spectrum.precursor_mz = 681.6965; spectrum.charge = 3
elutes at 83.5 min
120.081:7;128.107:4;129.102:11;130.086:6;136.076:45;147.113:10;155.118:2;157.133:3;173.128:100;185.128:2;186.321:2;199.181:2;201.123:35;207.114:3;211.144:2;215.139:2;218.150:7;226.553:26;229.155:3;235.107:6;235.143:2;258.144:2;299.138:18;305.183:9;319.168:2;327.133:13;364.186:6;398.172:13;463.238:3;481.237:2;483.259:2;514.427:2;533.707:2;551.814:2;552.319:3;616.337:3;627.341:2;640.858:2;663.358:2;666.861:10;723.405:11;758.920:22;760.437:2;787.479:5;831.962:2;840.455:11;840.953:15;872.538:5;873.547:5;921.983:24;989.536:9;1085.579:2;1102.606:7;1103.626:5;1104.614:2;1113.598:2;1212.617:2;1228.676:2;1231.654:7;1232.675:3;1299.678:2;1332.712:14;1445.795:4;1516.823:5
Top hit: TVYYALTELSDRLNVSAK
Reliability: secure, 99%
PTMs: none
Mass error: -0.4 ppm
Bond coverage: 12 of 17
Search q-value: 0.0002
From protein: Asp23/Gls24 family envelope stress response protein (CBS1_01495, A0AAE5X9X0)
Position in protein: 25-42
Order taken from the database: T1-V2, S10-D11, R12-V15
Assigned peaks: 147.113 is y1, 218.150 is y2, 305.183 is y3, 787.479 is y7, 989.536 is y9, 551.814 is y10++, 1231.654 is y11, 616.337 is y11++, 1332.712 is y12, 666.861 is y12++, 1445.795 is y13, 723.405 is y13++, 1516.823 is y14, 758.920 is y14++, 840.455 is y15++, 921.983 is y16++, 201.123 is b2, 364.186 is b3, 129.102 is y1-H2O, 130.086 is y1-NH3, 173.128 is a2, 157.133 is int. AL-CO, 185.128 is int. AL, 207.114 is int. YA-CO, 215.139 is int. LT, 235.107 is int. YA, 258.144 is int. VSA, 299.138 is int. YY-CO, 327.133 is int. YY, 398.172 is int. YYA, 136.076 is imm Y, 840.953 is y15++ 13C

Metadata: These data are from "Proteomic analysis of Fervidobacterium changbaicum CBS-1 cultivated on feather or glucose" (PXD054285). The sample under study is from Fervidobacterium changbaicum. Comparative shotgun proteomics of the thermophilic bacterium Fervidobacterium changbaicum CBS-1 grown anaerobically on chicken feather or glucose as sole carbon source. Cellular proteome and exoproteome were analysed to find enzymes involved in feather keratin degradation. Sample details: strain: CBS-1; genome: CP026721. enzyme=trypsin. Acquisition was done on Orbitrap Exploris 480.